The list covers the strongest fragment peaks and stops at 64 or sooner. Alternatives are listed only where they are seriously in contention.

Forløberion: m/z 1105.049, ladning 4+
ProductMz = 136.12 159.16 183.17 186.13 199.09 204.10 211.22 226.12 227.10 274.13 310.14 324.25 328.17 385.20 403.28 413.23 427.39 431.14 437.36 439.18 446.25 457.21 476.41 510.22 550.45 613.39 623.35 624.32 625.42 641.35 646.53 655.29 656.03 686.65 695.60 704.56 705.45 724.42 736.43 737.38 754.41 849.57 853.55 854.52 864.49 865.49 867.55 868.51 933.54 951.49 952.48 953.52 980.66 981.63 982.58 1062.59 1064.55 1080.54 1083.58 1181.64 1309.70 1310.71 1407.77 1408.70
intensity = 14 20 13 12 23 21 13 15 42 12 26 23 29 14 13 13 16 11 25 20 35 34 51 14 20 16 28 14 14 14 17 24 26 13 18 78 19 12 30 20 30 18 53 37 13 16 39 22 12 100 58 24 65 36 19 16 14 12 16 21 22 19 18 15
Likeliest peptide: unassigned
Measured neutral mass: 4416.167 Da

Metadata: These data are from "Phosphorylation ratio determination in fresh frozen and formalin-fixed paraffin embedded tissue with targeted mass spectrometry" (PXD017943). The biological source of the sample is Homo sapiens. The sample: material: fresh frozen brain tissue; clinical group: normal brain. Tandem mass spectra were obtained on Orbitrap Fusion Lumos. Fragment m/z values are accurate only to about 0.5.